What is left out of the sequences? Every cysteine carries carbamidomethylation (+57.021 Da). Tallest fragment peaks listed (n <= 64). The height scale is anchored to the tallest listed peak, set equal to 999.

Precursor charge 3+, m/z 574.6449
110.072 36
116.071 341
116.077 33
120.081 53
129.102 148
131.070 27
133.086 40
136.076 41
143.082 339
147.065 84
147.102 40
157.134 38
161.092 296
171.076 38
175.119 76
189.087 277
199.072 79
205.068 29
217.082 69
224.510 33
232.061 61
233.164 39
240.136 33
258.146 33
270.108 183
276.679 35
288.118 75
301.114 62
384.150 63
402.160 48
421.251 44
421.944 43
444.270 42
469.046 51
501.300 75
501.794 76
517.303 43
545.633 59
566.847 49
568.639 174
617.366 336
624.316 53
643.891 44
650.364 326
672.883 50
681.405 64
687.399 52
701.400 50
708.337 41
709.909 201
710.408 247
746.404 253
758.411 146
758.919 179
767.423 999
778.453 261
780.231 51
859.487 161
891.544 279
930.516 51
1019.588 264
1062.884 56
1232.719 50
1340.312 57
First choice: STN(+0.98)GQTIQLKTQVFR (0.98)
Mods: deamidation on N3
Monoisotopic mass: 1720.9108 Da
Precursor error: +1.2 ppm
Share of listed intensity explained: 64%
Backbone bonds with an ion: 12 of 14
Protein match: Osteomodulin (OMD, Q99983)
Peak identities:
767.423,y13^2
617.366,y10^2
650.364,y5
161.092,a2
891.544,y7
189.087,b2
1019.588,y8
778.453,y6
710.408,y12^2 13C
709.909,y12^2
758.919,y13-17^2
568.639,precursor-18^3
758.411,y13-18^2
199.072,internal-TN(+0.98)-18
175.119,y1
501.794,y8-17^2
501.300,y8-18^2
217.082,internal-TN(+0.98)
681.405,y11^2
301.114,internal-N(+0.98)GQ
545.633,y14^3
120.081,F immonium
701.400,y12-17^2
672.883,y11-17^2
566.847,y9^2
402.160,internal-TN(+0.98)GQ
421.251,y3
171.076,b2-18

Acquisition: Organism: Homo sapiens. Proteolysis was carried out with trypsin. These are HCD spectra.